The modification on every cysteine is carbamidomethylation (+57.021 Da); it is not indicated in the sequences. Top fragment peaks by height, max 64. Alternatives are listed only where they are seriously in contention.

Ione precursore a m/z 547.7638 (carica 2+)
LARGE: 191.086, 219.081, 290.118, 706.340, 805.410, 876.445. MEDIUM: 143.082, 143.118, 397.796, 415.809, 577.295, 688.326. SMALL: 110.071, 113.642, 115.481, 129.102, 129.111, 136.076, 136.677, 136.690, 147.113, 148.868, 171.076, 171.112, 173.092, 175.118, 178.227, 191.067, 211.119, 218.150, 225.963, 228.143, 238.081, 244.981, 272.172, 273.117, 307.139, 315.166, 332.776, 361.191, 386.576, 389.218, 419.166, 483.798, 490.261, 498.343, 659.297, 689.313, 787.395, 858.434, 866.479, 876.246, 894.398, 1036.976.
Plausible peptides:
#1 SMAVESTGNAK (99%)
PTMs: none; Molecular formula: C43H75N13O18S; Monoisotopic mass: 1093.5074 Da; Cleavages seen: 8 of 10; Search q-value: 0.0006; Protein's organism: Mus musculus
Matched peaks: 147.113 y1, 218.150 y2, 389.218 y4, 490.261 y5, 577.295 y6, 706.340 y7, 805.410 y8, 876.445 y9, 219.081 b2, 290.118 b3, 129.102 y1-18, 315.166 y3-17, 688.326 y7-18, 689.313 y7-17, 787.395 y8-18, 858.434 y9-18, 191.086 a2, 143.118 internal AV-28, 171.112 internal AV

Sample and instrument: Organism: Mus musculus. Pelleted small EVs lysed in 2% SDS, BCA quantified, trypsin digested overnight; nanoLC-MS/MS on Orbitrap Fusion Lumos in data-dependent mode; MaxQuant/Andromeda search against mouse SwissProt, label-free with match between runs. Sample details: strain: MIN6; material: small extracellular vesicles from beta cells. The protein sample was treated with trypsin for digestion. The measurements used Orbitrap Fusion Lumos as the mass spectrometer and HCD for fragmentation.